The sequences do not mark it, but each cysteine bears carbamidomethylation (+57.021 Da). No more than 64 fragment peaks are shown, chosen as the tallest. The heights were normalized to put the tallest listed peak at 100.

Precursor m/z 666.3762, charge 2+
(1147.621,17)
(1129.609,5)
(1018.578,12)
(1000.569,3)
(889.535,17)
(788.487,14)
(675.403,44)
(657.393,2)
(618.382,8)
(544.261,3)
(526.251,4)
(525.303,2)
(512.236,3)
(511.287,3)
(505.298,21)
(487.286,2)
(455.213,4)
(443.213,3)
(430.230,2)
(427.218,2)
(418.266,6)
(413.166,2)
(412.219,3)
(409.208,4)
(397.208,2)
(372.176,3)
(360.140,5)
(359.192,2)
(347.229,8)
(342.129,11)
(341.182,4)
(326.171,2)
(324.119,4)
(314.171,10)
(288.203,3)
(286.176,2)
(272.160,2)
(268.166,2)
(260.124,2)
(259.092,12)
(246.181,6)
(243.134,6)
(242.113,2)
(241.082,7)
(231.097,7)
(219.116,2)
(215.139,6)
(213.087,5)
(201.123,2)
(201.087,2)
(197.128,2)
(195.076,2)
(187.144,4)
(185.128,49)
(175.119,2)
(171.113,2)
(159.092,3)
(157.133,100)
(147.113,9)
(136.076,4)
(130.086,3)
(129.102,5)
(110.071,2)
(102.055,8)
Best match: AIEETLGISATVK (confident, 99%)
Mass error: +2.6 ppm | Intensity explained: 89% | Bonds covered: 11 of 12 | Order not shown by the fragments: A1-I2
Ion assignments:
(1147.621,17) = y11
(1129.609,5) = y11-H2O
(1018.578,12) = y10
(1000.569,3) = y10-H2O
(889.535,17) = y9
(788.487,14) = y8
(675.403,44) = y7
(657.393,2) = y7-H2O
(618.382,8) = y6
(544.261,3) = b5
(526.251,4) = b5-H2O
(525.303,2) = none
(512.236,3) = none
(511.287,3) = none
(505.298,21) = y5
(487.286,2) = y5-H2O
(455.213,4) = none
(443.213,3) = b4
(430.230,2) = none
(427.218,2) = none
(418.266,6) = y4
(413.166,2) = none
(412.219,3) = none
(409.208,4) = none
(397.208,2) = none
(372.176,3) = int IEE
(360.140,5) = int EET
(359.192,2) = int SATV
(347.229,8) = y3
(342.129,11) = int EET-H2O
(341.182,4) = none
(326.171,2) = none
(324.119,4) = none
(314.171,10) = b3
(288.203,3) = none
(286.176,2) = a3
(272.160,2) = int TLG
(268.166,2) = none
(260.124,2) = int SAT
(259.092,12) = int EE
(246.181,6) = y2
(243.134,6) = int IE
(242.113,2) = int SAT-H2O
(241.082,7) = int EE-H2O
(231.097,7) = int ET
(219.116,2) = none
(215.139,6) = int TL
(213.087,5) = int ET-H2O
(201.123,2) = int IS
(201.087,2) = none
(197.128,2) = int TL-H2O
(195.076,2) = none
(187.144,4) = int TL-CO
(185.128,49) = b2
(175.119,2) = none
(171.113,2) = int LG
(159.092,3) = none
(157.133,100) = a2
(147.113,9) = y1
(136.076,4) = none
(130.086,3) = y1-NH3
(129.102,5) = y1-H2O
(110.071,2) = none
(102.055,8) = imm. E

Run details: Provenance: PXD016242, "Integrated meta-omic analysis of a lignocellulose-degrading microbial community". The sample: organism: SEM1b microbial consortium (Ruminiclostridium thermocellum, Coprothermobacter proteolyticus, Methanothermobacter thermautotrophicus and others); material: cells from culture; medium: spruce cellulose medium; time: 23 h. Enzyme used for proteolysis: trypsin. Acquisition: HCD on Q Exactive.